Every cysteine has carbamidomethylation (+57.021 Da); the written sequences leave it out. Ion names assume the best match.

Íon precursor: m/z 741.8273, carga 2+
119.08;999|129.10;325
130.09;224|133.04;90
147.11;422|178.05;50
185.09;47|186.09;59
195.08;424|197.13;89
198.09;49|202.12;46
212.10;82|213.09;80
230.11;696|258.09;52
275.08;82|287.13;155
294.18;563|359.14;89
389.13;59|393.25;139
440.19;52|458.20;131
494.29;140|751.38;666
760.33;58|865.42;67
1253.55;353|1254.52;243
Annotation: [(147.11, "y1 +K"), (294.18, "y2 +F"), (393.25, "y3 +V"), (494.29, "y4 +T"), (751.38, "y6 +PC"), (865.42, "y7 +N"), (1253.55, "y11"), (230.11, "b2 +TQ"), (287.13, "b3 +G"), (129.10, "y1-H2O"), (130.09, "y1-NH3"), (212.10, "b2-H2O"), (213.09, "b2-NH3"), (202.12, "a2"), (186.09, "QG internal"), (258.09, "PC internal"), (275.08, "CN internal"), (359.14, "PCT internal"), (389.13, "CNN internal"), (458.20, "PCTV internal"), (133.04, "immonium C(cam)")]
Sequence: TQGGCNNPCTVFK (prob. 99%)
Mods: only the fixed ones; Formula: C60H95N19O21S2; Monoisotopic mass: 1481.6391 Da; Precursor mass error: +0.6 ppm; Bond coverage: 8 of 12; Observed mass: 1481.640 Da; Order taken from the database: T1-Q2, G4-N6, P8-C9

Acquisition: The sample comes from Glycine max. Conditions of this sample: material: leaf; setting: growth chamber, vermiculite; time: 28 days after planting. Proteolysis: trypsin. Data were collected on Q Exactive HF.